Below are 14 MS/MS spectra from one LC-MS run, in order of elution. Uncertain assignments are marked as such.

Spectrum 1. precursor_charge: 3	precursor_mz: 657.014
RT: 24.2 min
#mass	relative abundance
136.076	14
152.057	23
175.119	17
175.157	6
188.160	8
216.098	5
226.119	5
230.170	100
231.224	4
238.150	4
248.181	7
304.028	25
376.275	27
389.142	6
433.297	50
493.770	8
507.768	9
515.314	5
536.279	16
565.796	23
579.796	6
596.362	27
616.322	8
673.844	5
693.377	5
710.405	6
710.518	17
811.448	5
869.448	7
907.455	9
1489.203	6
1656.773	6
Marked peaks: [(376.28, "y1"), (433.30, "y2"), (596.36, "y3"), (710.41, "y4"), (811.45, "y5"), (507.77, "b9^2"), (536.28, "b10^2"), (579.80, "b11^2"), (693.38, "y4-17"), (869.45, "b8-17"), (136.08, "Imm-Y"), (230.17, "cleaved tag")]
Hits:
#1 [TMT6plex]-GNR[Methyl]GSGGGQGSTNYGK[TMT6plex] [35%]
#2 another sequence or form [65%]

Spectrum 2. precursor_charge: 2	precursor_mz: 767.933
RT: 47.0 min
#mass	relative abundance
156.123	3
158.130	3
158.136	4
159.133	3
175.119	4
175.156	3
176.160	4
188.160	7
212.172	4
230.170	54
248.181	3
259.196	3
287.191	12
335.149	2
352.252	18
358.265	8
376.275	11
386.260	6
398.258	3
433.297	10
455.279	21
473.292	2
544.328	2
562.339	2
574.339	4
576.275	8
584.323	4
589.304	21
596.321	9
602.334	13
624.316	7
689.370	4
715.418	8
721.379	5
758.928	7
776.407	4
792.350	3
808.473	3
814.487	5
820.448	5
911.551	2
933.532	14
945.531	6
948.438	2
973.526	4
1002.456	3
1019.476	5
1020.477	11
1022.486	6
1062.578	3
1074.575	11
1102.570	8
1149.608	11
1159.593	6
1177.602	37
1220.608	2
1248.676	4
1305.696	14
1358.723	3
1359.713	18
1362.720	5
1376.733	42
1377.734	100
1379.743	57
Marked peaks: nothing assigned
Hits: none found

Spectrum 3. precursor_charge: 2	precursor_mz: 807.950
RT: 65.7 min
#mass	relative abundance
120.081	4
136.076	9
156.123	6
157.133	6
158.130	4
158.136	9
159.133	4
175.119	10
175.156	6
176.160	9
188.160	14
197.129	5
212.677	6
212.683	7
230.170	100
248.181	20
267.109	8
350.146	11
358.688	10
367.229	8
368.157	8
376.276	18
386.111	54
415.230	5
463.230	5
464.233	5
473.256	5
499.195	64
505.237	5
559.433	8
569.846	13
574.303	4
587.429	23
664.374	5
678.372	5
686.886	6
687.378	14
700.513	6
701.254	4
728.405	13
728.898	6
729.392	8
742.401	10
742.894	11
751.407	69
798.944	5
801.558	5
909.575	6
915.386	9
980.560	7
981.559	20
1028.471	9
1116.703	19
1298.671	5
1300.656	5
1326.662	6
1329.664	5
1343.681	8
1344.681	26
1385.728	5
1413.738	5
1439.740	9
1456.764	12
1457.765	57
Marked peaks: [(701.25, "y6"), (915.39, "y8"), (1028.47, "y9"), (587.43, "b1"), (700.51, "b2"), (801.56, "b3"), (569.85, "b6^2"), (678.37, "b8^2"), (742.40, "b9^2"), (559.43, "a1"), (798.94, "p-18^2"), (230.17, "cleaved tag")]
Hits:
#1 [TMT6plex]-K[TMT6plex]ITISDC[Carbamidomethyl]GQL + a sodium ion in place of a proton (+21.982 Da) (site open) [40%]
#2 another sequence or form [60%]

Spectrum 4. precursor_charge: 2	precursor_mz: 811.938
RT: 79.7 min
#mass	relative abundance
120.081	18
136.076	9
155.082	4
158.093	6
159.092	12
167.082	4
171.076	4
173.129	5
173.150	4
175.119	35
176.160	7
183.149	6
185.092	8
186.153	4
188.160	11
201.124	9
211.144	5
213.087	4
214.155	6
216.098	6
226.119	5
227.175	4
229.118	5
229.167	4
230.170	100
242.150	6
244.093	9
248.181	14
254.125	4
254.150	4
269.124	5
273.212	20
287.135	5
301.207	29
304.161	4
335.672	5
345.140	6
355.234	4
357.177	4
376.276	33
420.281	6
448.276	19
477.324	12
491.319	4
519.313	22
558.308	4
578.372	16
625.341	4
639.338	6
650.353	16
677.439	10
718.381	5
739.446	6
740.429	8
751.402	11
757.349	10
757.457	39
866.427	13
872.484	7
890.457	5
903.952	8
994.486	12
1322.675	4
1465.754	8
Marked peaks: [(175.12, "y1"), (304.16, "y2"), (757.46, "y6"), (872.48, "y7"), (1322.68, "y11"), (301.21, "b1"), (448.28, "b2"), (519.31, "b3"), (650.35, "b4"), (751.40, "b5"), (866.43, "b6"), (994.49, "b7"), (158.09, "y1-17"), (287.14, "y2-17"), (739.45, "y6-18"), (740.43, "y6-17"), (273.21, "a1"), (420.28, "a2"), (491.32, "a3"), (201.12, "int. VE-28"), (214.16, "int. QI-28"), (216.10, "int. N[Deamidated]Q-28"), (227.18, "int. IL"), (229.12, "int. VE"), (242.15, "int. QI"), (244.09, "int. N[Deamidated]Q"), (345.14, "int. TN[Deamidated]Q"), (355.23, "int. QIL"), (357.18, "int. N[Deamidated]QI"), (120.08, "Imm-F"), (230.17, "cleaved tag")]
Hits:
#1 [TMT6plex]-AFAMTN[Deamidated]QILVER [99%]

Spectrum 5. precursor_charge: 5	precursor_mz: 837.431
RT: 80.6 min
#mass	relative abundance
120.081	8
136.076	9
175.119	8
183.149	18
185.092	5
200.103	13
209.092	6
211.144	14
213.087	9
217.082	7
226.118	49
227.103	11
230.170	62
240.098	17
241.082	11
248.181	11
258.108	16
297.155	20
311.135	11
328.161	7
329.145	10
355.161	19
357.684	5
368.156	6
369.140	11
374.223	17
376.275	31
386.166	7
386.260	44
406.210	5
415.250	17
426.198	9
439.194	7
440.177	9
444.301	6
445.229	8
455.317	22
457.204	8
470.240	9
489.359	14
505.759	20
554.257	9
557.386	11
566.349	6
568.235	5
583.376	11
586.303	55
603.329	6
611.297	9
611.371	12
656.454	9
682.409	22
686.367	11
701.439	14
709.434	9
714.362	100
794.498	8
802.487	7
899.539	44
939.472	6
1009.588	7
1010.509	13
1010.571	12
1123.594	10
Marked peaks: [(445.23, "y4"), (802.49, "y5"), (899.54, "y6"), (374.22, "b2"), (586.30, "b4"), (714.36, "b5"), (939.47, "b7"), (1010.51, "b8"), (1123.59, "b9"), (217.08, "y2-18"), (1009.59, "y7-18"), (1010.57, "y7-17"), (686.37, "a5"), (297.16, "int. PQA"), (311.14, "int. EQA-18"), (328.16, "int. QAQ"), (329.15, "int. EQA"), (355.16, "int. PEQ"), (368.16, "int. QEQ-18"), (386.17, "int. QEQ"), (426.20, "int. PEQA"), (457.20, "int. EQAQ"), (554.26, "int. PEQAQ"), (583.38, "int. QPK[TMT6plex]"), (794.50, "int. PK[TMT6plex]PLE"), (230.17, "cleaved tag")]
Hits:
#1 [TMT6plex]-GSPDQPQALPLPEQAQEQAQEQAQEQVQPK[TMT6plex]PLES selected as M+1 [35%]
#2 [TMT6plex]-GSPDQPQALPLPEQAQEQAQEQ[Deamidated]AQEQVQPK[TMT6plex]PLES [10%]
#3 [TMT6plex]-GSPDQPQALPLPEQ[Deamidated]AQEQAQEQAQEQVQPK[TMT6plex]PLES [10%]
#4 [TMT6plex]-GSPDQPQALPLPEQAQEQ[Deamidated]AQEQAQEQVQPK[TMT6plex]PLES [5%]
#5 another sequence or form [40%]
A deamidated peptide is hard to tell from a heavier isotope of the unmodified one.

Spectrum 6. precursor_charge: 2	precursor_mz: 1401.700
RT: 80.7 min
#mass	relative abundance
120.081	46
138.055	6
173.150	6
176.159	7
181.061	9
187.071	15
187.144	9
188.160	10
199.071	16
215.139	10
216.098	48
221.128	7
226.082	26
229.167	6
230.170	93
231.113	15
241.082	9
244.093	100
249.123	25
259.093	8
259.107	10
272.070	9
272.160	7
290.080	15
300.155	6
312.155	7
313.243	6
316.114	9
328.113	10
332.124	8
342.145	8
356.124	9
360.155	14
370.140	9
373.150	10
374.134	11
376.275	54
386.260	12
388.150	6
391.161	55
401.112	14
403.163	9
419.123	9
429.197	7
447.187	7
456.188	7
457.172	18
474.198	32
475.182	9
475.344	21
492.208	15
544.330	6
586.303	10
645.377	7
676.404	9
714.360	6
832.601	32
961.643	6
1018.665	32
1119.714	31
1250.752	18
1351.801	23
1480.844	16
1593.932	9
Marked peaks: [(376.28, "y1"), (475.34, "y2"), (832.60, "y3"), (961.64, "y4"), (1018.67, "y5"), (1119.71, "y6"), (1250.75, "y7"), (1351.80, "y8"), (1480.84, "y9"), (1593.93, "y10"), (244.09, "b2"), (391.16, "b3"), (492.21, "b4"), (226.08, "b2-18"), (373.15, "b3-18"), (374.13, "b3-17"), (474.20, "b4-18"), (475.18, "b4-17"), (216.10, "a2"), (187.07, "int. GE"), (187.14, "int. TL-28"), (215.14, "int. TL"), (221.13, "int. FT-28"), (231.11, "int. FT-18"), (241.08, "int. EE-18"), (249.12, "int. FT"), (259.09, "int. EE"), (272.07, "int. EC[Carbamidomethyl]-18"), (272.16, "int. TLG"), (290.08, "int. EC[Carbamidomethyl]"), (300.16, "int. LGE"), (316.11, "int. GEE"), (401.11, "int. EEC[Carbamidomethyl]-18"), (403.16, "int. C[Carbamidomethyl]EL"), (419.12, "int. EEC[Carbamidomethyl]"), (429.20, "int. LGEE"), (544.33, "int. GEK[TMT6plex]"), (645.38, "int. TGEK[TMT6plex]"), (120.08, "Imm-F"), (230.17, "cleaved tag")]
Hits:
#1 NEFTLGEEC[Carbamidomethyl]ELETMTGEK[TMT6plex]VK[TMT6plex] [99%]

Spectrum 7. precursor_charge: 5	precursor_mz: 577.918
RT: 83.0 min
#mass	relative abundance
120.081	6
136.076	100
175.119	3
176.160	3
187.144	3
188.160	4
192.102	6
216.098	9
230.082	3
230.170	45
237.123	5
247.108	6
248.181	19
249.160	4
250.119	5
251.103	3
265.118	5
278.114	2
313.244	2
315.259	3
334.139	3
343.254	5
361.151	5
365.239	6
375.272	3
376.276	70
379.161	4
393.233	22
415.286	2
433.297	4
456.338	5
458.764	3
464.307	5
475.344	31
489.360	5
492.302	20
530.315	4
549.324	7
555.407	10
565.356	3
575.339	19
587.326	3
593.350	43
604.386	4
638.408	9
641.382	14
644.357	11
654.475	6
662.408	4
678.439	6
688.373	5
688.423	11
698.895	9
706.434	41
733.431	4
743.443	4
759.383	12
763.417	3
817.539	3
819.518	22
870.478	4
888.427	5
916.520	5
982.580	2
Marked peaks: [(376.28, "y1"), (475.34, "y2"), (638.41, "y3"), (641.38, "y7^2"), (698.90, "y8^2"), (763.42, "y9^2"), (393.23, "b1"), (492.30, "b2"), (593.35, "b3"), (706.43, "b4"), (819.52, "b5"), (982.58, "b6"), (575.34, "b3-18"), (688.42, "b4-18"), (365.24, "a1"), (464.31, "a2"), (565.36, "a3"), (678.44, "a4"), (216.10, "int. TN"), (237.12, "int. YT-28"), (247.11, "int. YT-18"), (250.12, "int. NY-28"), (265.12, "int. YT"), (278.11, "int. NY"), (361.15, "int. YTN-18"), (379.16, "int. YTN"), (415.29, "int. GK[TMT6plex]"), (530.32, "int. N[Deamidated]GK[TMT6plex]"), (644.36, "int. N[Deamidated]GK[TMT6plex]N"), (136.08, "Imm-Y"), (230.17, "cleaved tag")]
Hits:
#1 [TMT6plex]-YVTLIYTNYEN[Deamidated]GK[TMT6plex]NDYVK[TMT6plex] [90%]

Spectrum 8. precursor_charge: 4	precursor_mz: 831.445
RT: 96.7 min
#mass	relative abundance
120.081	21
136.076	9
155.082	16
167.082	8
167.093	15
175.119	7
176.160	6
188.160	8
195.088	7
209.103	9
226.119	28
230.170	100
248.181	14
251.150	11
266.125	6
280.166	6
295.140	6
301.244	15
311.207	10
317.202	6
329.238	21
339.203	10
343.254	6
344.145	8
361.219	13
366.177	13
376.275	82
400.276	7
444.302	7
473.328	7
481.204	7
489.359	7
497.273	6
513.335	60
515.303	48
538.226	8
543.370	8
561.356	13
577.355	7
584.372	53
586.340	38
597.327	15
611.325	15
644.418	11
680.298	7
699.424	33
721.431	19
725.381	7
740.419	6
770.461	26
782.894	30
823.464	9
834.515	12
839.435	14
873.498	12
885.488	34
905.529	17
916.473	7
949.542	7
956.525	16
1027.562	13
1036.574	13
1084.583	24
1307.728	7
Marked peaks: [(376.28, "y1"), (513.34, "y2"), (584.37, "y3"), (721.43, "y4"), (361.22, "y4^2"), (834.52, "y5"), (949.54, "y6"), (1036.57, "y7"), (1307.73, "y10"), (823.46, "y14^2"), (329.24, "b1"), (400.28, "b2"), (515.30, "b3"), (586.34, "b4"), (699.42, "b5"), (770.46, "b6"), (885.49, "b7"), (956.53, "b8"), (1027.56, "b9"), (1084.58, "b10"), (611.33, "b11^2"), (725.38, "b13^2"), (782.89, "b14^2"), (839.44, "b15^2"), (916.47, "b17^2"), (301.24, "a1"), (155.08, "int. PG"), (167.09, "int. GH-28"), (195.09, "int. GH"), (209.10, "int. HA"), (226.12, "int. PGA"), (251.15, "int. HL"), (266.13, "int. AGH"), (339.20, "int. LPGA"), (344.15, "int. LDD"), (366.18, "int. HLD"), (481.20, "int. HLDD"), (497.27, "int. PGALSA"), (230.17, "cleaved tag")]
Hits:
#1 [TMT6plex]-VADALAS[Formyl]AAGHLDDLPGALSALSDLHAHK[TMT6plex] [90%]

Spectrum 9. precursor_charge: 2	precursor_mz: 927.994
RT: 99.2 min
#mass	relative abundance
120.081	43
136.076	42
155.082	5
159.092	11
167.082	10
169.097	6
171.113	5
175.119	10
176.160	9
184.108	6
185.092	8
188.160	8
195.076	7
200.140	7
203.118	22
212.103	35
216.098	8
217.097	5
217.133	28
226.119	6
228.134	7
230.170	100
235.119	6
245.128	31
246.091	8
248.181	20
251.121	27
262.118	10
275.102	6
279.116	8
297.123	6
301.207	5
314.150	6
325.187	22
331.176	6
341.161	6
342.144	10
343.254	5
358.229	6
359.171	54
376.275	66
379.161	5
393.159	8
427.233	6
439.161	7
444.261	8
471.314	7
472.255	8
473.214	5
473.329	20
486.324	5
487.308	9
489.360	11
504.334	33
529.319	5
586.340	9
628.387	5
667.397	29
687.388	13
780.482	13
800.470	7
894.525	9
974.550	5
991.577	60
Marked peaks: [(376.28, "y1"), (504.33, "y2"), (667.40, "y3"), (780.48, "y4"), (894.53, "y5"), (991.58, "y6"), (279.12, "b2"), (393.16, "b3"), (486.32, "y2-18"), (487.31, "y2-17"), (974.55, "y6-17"), (251.12, "a2"), (325.19, "int. NLP"), (359.17, "int. NPF"), (472.26, "int. PFNL"), (473.21, "int. NPFN"), (120.08, "Imm-F"), (136.08, "Imm-Y"), (230.17, "cleaved tag")]
Hits:
#1 FMNPFNLPNLYQK[TMT6plex] [99%]

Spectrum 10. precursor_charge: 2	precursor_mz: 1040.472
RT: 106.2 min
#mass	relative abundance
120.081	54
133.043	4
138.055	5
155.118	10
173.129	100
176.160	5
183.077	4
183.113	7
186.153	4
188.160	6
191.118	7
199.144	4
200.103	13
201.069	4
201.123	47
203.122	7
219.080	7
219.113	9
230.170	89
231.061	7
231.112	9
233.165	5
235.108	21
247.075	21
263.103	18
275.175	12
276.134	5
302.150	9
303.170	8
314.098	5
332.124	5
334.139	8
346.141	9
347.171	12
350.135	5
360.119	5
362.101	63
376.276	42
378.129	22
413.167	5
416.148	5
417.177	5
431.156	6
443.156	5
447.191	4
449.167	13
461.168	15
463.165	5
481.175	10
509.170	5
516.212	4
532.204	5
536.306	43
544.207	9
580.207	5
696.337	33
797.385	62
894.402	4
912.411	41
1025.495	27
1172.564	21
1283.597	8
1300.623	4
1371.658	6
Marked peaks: [(376.28, "y1"), (536.31, "y2"), (696.34, "y3"), (797.39, "y4"), (912.41, "y5"), (1025.50, "y6"), (1172.56, "y7"), (1300.62, "y8"), (1371.66, "y9"), (201.12, "b2"), (447.19, "b4"), (894.40, "y5-18"), (1283.60, "y8-17"), (183.11, "b2-18"), (544.21, "b5-18"), (173.13, "a2"), (191.12, "int. FA-28"), (200.10, "int. AQ"), (219.08, "int. MD-28"), (219.11, "int. FA"), (231.06, "int. DD"), (235.11, "int. DF-28"), (247.08, "int. MD"), (263.10, "int. DF"), (276.13, "int. QF"), (334.14, "int. DFA"), (346.14, "int. VMD"), (347.17, "int. FAQ"), (362.10, "int. MDD"), (378.13, "int. DDF"), (449.17, "int. DDFA"), (461.17, "int. VMDD"), (509.17, "int. MDDF"), (120.08, "Imm-F"), (133.04, "Imm-C(cam)"), (230.17, "cleaved tag")]
Hits:
#1 TVMDDFAQFLDTC[Carbamidomethyl]C[Carbamidomethyl]K[TMT6plex] [99%]

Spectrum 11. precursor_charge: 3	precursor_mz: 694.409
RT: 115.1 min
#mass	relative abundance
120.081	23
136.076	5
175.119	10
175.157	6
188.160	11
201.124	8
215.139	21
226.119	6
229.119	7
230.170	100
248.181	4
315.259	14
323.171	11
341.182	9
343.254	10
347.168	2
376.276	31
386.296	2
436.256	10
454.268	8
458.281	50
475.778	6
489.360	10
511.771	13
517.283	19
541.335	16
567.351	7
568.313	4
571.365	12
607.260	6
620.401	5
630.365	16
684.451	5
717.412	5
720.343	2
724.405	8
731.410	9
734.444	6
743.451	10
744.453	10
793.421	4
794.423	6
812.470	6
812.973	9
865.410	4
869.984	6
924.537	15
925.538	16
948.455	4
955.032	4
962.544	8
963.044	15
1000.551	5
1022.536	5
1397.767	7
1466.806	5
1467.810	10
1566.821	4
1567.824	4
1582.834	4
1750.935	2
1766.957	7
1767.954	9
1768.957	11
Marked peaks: [(376.28, "y1"), (489.36, "y2"), (620.40, "y3"), (734.44, "y4"), (1397.77, "y10"), (812.47, "y12^2"), (869.98, "y13^2"), (343.25, "b1"), (458.28, "b2"), (571.37, "b3"), (684.45, "b4"), (1022.54, "b7"), (717.41, "y4-17"), (315.26, "a1"), (230.17, "cleaved tag"), (812.97, "y12^2 13C")]
Hits:
#1 [TMT6plex]-LDILSNDLVINMLK[TMT6plex] + a sodium ion in place of a proton (+21.982 Da) (site open) [90%]

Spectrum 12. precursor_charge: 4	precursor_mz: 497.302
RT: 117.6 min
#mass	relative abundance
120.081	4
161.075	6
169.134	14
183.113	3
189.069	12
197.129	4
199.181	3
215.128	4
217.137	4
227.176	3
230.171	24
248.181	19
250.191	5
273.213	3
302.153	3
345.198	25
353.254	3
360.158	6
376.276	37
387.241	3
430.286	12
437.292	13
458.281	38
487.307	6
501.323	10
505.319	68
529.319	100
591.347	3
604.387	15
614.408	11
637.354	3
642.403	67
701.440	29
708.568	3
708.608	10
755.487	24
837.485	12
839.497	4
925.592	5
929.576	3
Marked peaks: [(376.28, "y1"), (505.32, "y2"), (604.39, "y3"), (701.44, "y4"), (345.20, "b1"), (458.28, "b2"), (529.32, "b3"), (642.40, "b4"), (755.49, "b5"), (925.59, "b7"), (487.31, "y2-18"), (430.29, "a2"), (501.32, "a3"), (614.41, "a4"), (161.08, "int. GM-28"), (169.13, "int. PV-28"), (189.07, "int. GM"), (197.13, "int. PV"), (199.18, "int. IL-28"), (227.18, "int. IL"), (302.15, "int. LGM"), (360.16, "int. MLD"), (230.17, "cleaved tag")]
Hits:
#1 [TMT6plex]-DLAILLGMLDPVEK[TMT6plex] selected as M+1 [99%]

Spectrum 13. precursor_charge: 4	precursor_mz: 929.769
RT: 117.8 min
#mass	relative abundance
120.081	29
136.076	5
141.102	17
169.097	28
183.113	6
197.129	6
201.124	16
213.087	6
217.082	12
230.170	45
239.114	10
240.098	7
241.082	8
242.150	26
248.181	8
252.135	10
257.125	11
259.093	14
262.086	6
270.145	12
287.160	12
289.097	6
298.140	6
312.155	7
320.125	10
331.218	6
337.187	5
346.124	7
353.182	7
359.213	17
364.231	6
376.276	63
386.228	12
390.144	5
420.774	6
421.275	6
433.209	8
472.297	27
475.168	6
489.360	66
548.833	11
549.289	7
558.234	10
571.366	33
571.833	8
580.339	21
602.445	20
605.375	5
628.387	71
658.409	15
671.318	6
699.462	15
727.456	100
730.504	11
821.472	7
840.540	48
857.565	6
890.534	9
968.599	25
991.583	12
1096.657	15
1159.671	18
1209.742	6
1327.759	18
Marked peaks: [(376.28, "y1"), (489.36, "y2"), (602.45, "y3"), (730.50, "y4"), (890.53, "y5"), (991.58, "y6"), (1159.67, "y8"), (580.34, "y8^2"), (1327.76, "y10"), (359.21, "b1"), (472.30, "b2"), (571.37, "b3"), (628.39, "b4"), (727.46, "b5"), (840.54, "b6"), (968.60, "b7"), (1096.66, "b8"), (1209.74, "b9"), (331.22, "a1"), (699.46, "a5"), (141.10, "int. AP-28"), (169.10, "int. AP"), (183.11, "int. IS-18"), (201.12, "int. IS"), (217.08, "int. SE"), (241.08, "int. EE-18"), (242.15, "int. LQ"), (252.14, "int. TAP-18"), (257.13, "int. QQ"), (259.09, "int. EE"), (262.09, "int. TC[Carbamidomethyl]"), (270.15, "int. TAP"), (289.10, "int. C[Carbamidomethyl]Q"), (320.13, "int. GFD"), (337.19, "int. APAP"), (346.12, "int. SEE"), (390.14, "int. TC[Carbamidomethyl]Q"), (433.21, "int. LGFD"), (475.17, "int. SEEE"), (558.23, "int. PATC[Carbamidomethyl]Q"), (671.32, "int. PATC[Carbamidomethyl]QI"), (120.08, "Imm-F"), (230.17, "cleaved tag")]
Hits:
#1 [TMT6plex]-ELVGVLQQLGFDISEEEVTAPAPATC[Carbamidomethyl]QILK[TMT6plex] selected as M+2 [90%]

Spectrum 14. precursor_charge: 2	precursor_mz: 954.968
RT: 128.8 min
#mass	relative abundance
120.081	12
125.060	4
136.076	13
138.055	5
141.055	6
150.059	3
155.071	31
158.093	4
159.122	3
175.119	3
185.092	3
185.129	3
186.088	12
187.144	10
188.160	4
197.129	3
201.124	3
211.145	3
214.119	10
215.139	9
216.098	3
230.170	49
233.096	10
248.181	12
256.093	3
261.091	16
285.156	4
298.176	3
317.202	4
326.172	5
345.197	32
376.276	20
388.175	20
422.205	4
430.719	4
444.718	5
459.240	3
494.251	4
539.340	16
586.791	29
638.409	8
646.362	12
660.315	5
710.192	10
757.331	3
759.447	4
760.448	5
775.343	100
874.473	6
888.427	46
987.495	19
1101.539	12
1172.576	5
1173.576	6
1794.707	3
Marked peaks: [(150.06, "y1"), (345.20, "b1"), (459.24, "b2"), (660.32, "b4"), (775.34, "b5"), (888.43, "b6"), (987.50, "b7"), (1101.54, "b8"), (1172.58, "b9"), (233.10, "y2-18"), (757.33, "b5-18"), (317.20, "a1"), (285.16, "int. VNA"), (230.17, "cleaved tag"), (1173.58, "b9 13C")]
Hits:
#1 [TMT6plex]-N[Deamidated]NSNDIVNAIMELTM [95%]

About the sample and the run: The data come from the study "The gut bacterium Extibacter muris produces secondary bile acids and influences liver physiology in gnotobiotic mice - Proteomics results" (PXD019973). This sample is of Mus musculus origin. Conditions of this sample: material: liver. The protease used was trypsin. Spectra were acquired on Q Exactive HF.